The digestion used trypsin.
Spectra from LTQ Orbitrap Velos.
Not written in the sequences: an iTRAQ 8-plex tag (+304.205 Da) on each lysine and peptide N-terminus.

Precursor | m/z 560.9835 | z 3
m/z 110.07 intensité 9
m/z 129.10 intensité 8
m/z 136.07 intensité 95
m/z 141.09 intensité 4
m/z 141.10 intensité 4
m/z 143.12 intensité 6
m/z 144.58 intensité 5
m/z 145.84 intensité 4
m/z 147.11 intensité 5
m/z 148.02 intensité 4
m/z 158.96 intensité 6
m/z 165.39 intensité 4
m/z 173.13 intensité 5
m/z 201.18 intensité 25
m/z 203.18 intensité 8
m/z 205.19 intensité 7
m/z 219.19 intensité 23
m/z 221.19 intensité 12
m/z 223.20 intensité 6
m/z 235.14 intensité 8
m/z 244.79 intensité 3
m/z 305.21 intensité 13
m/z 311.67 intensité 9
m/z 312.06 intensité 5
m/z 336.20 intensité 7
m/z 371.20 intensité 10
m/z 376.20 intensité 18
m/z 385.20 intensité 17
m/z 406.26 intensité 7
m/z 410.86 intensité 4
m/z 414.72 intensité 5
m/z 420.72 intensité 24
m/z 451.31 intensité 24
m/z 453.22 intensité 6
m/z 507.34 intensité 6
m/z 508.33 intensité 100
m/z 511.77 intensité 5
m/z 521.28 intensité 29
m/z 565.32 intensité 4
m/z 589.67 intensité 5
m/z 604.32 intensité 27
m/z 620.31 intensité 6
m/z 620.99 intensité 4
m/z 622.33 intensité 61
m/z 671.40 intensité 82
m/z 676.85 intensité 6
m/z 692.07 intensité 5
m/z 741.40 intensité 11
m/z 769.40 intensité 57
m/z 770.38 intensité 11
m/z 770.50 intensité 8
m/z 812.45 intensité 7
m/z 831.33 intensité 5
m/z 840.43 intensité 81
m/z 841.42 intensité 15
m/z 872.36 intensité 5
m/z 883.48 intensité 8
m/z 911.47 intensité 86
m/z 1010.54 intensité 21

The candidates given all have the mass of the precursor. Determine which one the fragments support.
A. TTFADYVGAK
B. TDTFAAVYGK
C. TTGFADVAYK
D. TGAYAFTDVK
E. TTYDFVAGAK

Option B. Matched b and y ions per candidate: 3 for A, 11 for B, 2 for C, 2 for D and 2 for E.

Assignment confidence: secure, 99%
Fragment assignments:
- 451.31: y1
- 508.33: y2
- 671.40: y3
- 336.20: y3^2+
- 406.26: b1
- 521.28: b2
- 622.33: b3
- 769.40: b4
- 840.43: b5
- 911.47: b6
- 1010.54: b7
- 604.32: b3-H2O
- 741.40: a4
- 883.48: a6
- 136.07: Y immonium
- 305.21: cleaved tag